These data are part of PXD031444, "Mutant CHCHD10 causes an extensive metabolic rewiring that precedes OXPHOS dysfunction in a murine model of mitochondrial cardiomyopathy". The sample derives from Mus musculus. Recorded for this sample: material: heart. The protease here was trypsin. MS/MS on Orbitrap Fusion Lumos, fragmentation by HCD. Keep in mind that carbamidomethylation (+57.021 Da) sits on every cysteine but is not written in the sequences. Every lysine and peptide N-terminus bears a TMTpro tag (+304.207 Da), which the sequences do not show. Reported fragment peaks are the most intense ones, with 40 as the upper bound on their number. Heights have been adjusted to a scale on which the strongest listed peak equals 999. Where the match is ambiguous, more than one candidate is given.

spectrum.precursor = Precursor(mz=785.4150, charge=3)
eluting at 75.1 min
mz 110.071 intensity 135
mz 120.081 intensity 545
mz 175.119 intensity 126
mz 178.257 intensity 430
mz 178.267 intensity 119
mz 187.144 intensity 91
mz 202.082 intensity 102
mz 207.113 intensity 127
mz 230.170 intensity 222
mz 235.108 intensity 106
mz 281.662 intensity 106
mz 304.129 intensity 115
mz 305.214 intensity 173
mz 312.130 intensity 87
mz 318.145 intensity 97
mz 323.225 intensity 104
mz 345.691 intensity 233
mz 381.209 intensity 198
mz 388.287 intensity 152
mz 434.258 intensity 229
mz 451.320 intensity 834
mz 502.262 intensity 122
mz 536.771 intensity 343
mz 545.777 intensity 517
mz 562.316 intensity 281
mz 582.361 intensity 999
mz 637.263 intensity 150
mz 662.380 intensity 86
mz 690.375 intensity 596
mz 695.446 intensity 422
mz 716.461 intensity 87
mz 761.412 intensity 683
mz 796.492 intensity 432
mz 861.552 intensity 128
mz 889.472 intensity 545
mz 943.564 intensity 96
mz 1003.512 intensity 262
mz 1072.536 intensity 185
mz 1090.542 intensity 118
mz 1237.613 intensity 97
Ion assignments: 120.08 imm F, 202.08 internal-NS, 207.11 internal-SF-CO, 235.11 internal-SF, 305.21 intact tag, 434.26 b1, 451.32 y1, 562.32 b2, 582.36 y2, 662.38 a3, 690.38 b3, 695.45 y3, 761.41 b4, 796.49 y4, 889.47 b5, 943.56 y5, 1003.51 b6, 1072.54 b7-H2O, 1090.54 b7, 1237.61 b8
Top candidate: EQQAQNSFSSFTLMK (prob. 99%)
Mods: only the fixed ones | Chemical formula: C91[13C]14H166N22[15N]4O32S | Monoisotopic mass: 2353.2233 Da | Error: -0.1 ppm | Intensity explained: 66% | Cleavages seen: 13 of 14 | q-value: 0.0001 | Source protein: N-acetyl-D-glucosamine kinase (Nagk, Q9QZ08) | Position in protein: 292-306 | Neutral mass: 2353.223 Da | Residues the ladder does not order: none